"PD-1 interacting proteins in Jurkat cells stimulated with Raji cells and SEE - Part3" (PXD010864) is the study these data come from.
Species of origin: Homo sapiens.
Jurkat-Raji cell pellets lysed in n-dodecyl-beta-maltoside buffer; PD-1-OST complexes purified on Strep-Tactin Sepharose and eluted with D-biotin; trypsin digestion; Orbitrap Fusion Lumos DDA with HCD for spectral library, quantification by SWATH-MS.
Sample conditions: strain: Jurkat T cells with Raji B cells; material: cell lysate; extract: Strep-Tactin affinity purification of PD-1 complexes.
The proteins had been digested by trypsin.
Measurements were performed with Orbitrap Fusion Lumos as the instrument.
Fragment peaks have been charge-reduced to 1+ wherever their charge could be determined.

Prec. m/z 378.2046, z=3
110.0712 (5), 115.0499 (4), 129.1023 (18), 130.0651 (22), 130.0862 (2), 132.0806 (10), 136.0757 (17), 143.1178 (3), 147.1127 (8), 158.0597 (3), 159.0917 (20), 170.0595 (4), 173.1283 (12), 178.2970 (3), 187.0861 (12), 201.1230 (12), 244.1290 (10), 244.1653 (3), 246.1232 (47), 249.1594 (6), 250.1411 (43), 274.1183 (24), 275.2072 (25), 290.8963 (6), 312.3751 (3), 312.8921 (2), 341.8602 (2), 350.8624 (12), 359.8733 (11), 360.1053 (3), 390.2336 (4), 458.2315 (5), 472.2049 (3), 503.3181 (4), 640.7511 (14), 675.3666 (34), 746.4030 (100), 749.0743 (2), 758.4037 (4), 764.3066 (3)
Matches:
1) ISWAGDLDKK (0.99)
Mods: none
Elemental formula: C51H81N13O16
Monoisotopic mass: 1131.5924 Da
Intensity explained: 61%
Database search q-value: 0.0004
Protein match: Myelin protein zero-like protein 1 (MPZL1, O95297)
Residues: 107-116
Neutral mass: 1131.592 Da
Order not shown by the fragments: I1-S2, G5-D6
Fragment ions: 147.11 (y_1), 275.21 (y_2), 390.23 (y_3), 503.32 (y_4), 675.37 (y_6), 746.40 (y_7), 201.12 (b_2), 129.10 (y_1-H2O), 130.09 (y_1-NH3), 173.13 (a_2), 244.13 (int. DK), 246.12 (int. SW-CO), 274.12 (int. SW), 159.09 (imm. W)